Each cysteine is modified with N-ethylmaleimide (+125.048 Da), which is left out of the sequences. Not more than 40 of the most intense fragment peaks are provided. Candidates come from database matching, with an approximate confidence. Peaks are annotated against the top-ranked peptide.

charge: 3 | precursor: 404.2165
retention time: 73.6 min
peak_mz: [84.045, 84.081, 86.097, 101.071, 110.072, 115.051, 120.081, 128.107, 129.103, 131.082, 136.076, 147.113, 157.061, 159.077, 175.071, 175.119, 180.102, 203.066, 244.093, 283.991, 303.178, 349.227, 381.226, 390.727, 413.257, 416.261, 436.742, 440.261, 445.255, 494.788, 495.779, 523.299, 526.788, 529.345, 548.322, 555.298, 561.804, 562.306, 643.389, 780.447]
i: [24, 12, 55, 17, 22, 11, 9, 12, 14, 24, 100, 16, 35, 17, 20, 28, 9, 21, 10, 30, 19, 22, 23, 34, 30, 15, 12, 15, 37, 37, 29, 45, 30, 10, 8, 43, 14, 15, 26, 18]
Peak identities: 175.12 [y1 +R], 381.23 [y6(2+)], 445.26 [y7(2+) +Q], 526.79 [y8(2+) +Y], 555.30 [y9(2+) +G], 159.08 [b2 +TG], 349.23 [y6-CH4SO(2+)], 413.26 [y7-CH4SO(2+)], 436.74 [y7-NH3(2+)], 494.79 [y8-CH4SO(2+)], 523.30 [y9-CH4SO(2+)], 131.08 [a2], 84.05 [imm Q-NH3], 86.10 [imm L/I], 101.07 [imm Q], 136.08 [imm Y]
Top hit: TGYQGLM[Oxidation]IRR
How sure: 90%
Theoretical neutral mass: 1209.6288 Da
Error: -1.0 ppm
Share of listed intensity explained: 56%
Bond coverage: 5 of 9
Species: Drosophila melanogaster
Probable co-eluting peptide: SDQVHNLLQR (3+, m/z 403.88): 203.07 [b2], 303.18 [y2], 416.26 [y3], 529.35 [y4], 643.39 [y5], 780.45 [y6]

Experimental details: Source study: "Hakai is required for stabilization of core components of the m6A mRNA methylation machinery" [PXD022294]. The sample derives from Drosophila melanogaster. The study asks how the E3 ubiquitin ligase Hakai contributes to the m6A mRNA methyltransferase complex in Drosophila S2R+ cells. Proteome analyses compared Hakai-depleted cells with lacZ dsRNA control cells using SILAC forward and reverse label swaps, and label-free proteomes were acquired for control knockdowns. Sample conditions: strain: S2R+; material: cells; genotype: control knockdown (lacZ dsRNA). Proteins were cut into peptides with trypsin. The mass spectrometer used was Q Exactive Plus, with HCD as the fragmentation method.